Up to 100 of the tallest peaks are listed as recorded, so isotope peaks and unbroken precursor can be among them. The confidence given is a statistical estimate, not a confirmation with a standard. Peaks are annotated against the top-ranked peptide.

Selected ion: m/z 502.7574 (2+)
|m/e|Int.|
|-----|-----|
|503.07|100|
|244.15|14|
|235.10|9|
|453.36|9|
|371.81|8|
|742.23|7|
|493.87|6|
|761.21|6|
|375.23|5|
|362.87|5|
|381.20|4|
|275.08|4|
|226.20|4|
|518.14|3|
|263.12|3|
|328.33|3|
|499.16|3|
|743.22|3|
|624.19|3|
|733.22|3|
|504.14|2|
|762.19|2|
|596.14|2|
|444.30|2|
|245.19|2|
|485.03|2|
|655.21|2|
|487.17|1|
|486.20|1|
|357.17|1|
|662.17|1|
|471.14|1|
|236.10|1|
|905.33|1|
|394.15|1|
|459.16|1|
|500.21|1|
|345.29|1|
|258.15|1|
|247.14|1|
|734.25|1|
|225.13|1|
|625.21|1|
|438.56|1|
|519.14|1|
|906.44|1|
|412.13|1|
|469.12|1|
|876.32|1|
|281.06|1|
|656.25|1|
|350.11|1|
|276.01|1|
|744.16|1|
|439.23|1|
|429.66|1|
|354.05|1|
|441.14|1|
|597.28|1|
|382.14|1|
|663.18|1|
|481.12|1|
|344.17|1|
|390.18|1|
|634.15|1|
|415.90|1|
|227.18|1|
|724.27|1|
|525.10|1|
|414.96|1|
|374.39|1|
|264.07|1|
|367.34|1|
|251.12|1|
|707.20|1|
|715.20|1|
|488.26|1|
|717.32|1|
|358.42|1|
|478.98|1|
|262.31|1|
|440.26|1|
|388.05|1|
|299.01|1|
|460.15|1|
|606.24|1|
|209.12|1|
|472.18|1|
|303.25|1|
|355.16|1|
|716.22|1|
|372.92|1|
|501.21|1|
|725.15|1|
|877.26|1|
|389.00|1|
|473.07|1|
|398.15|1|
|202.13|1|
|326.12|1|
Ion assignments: 244.15 y2 +PK; 381.20 y3 +H; 518.14 y4 +H; 655.21 y5 +H; 328.33 y5(2+); 742.23 y6 +S; 371.81 y6(2+); 905.33 y7 +Y; 453.36 y7(2+); 263.12 b2 +VY; 350.11 b3 +S; 487.17 b4 +H; 624.19 b5 +H; 761.21 b6 +H; 226.20 y2-18; 724.27 y6-18; 444.30 y7-18(2+); 469.12 b4-18; 606.24 b5-18; 235.10 a2; 733.22 a6; 493.87 prec-18(2+); 382.14 y3 iso1; 488.26 b4 iso1; 519.14 y4 iso1; 625.21 b5 iso1; 656.25 y5 iso1; 725.15 y6-18 iso1; 762.19 b6 iso1; 906.44 y7 iso1
Candidate peptides:
1. VYSHHHPK - 99%
Mods: none | Mass error: +1.4 ppm | Explained intensity: 38% | Backbone bonds with an ion: 6 of 7 | Source protein: Putative amidohydrolase YhaA (yhaA, O07598) | Taxon: Bacillus subtilis | Precursor neutral mass: 1003.500 Da | Stretches of unproven order: P7-K8

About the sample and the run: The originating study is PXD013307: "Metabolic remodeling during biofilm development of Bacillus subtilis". Derived from Bacillus subtilis subsp. subtilis NCIB 3610 = ATCC 6051 = DSM 10. Sample details: strain: NCIB 3610; material: pellicle biofilm cells; time: 28 h. Protease: trypsin. Frag. method: HCD. Expect fragment mass errors of up to 0.5 m/z.